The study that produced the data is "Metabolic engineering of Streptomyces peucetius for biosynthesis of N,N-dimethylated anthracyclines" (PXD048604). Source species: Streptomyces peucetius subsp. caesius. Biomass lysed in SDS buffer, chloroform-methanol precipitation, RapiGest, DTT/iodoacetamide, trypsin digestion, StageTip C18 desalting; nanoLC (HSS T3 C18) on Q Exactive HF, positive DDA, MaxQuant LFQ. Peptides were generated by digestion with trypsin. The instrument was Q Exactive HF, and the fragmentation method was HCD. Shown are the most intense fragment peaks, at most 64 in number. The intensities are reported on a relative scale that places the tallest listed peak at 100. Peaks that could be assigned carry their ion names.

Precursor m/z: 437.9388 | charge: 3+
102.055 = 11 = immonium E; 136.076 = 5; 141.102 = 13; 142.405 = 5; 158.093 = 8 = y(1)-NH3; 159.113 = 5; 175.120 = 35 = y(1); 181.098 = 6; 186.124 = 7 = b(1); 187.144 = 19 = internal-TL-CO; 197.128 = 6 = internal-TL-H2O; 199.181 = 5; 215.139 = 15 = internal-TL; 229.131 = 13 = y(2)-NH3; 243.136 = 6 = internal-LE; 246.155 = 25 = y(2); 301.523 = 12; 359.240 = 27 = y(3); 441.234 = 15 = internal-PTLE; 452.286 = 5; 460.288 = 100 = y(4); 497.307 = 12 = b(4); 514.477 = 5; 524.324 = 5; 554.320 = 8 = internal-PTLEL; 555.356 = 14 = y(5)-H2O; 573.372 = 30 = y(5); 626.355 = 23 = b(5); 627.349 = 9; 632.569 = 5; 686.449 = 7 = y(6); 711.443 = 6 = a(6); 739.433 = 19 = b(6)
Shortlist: {"(cam)-KPTLELLTLAR": "likely", "K(cam)PTLELLTLAR": "long shot"}
These differ only in where the modification sits.
Measured neutral mass: 1310.795 Da